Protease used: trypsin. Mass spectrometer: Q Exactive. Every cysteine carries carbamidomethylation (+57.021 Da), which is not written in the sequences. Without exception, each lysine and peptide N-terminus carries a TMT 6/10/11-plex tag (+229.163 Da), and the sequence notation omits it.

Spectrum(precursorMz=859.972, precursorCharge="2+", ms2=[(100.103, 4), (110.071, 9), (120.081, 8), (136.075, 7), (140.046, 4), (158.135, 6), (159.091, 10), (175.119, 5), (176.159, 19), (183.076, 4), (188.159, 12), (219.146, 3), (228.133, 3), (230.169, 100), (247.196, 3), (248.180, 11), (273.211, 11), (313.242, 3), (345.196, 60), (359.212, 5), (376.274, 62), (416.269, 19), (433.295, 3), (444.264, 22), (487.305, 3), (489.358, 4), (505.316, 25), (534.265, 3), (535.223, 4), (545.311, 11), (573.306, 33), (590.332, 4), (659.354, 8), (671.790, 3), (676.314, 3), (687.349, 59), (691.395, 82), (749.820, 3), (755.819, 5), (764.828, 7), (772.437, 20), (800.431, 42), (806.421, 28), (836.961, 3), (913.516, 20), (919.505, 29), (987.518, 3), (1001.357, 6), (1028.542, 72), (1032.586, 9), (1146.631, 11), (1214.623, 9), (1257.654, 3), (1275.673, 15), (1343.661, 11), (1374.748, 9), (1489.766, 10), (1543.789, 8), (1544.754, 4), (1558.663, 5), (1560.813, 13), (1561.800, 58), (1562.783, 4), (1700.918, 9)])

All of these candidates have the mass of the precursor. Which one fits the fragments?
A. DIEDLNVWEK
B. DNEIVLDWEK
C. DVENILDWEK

C, DVENILDWEK. The b and y ions that match come to 8 for A, 12 for B and 18 for C.

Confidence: very high, 99%
Peak labels:
y1+: 376.274
y2+: 505.316
y3+: 691.395
y4+: 806.421
y5+: 919.505
y6+: 1032.586
y7+: 1146.631
y8+: 1275.673
y9+: 1374.748
b1+: 345.196
b2+: 444.264
b3+: 573.306
b4+: 687.349
b5+: 800.431
b6+: 913.516
b7+: 1028.542
b8+: 1214.623
b9+: 1343.661
y2-H2O+: 487.305
y8-H2O+: 1257.654
a2+: 416.269
a3+: 545.311
a4+: 659.354
a5+: 772.437
internal-NI: 228.133
immonium W: 159.091
intact tag: 230.169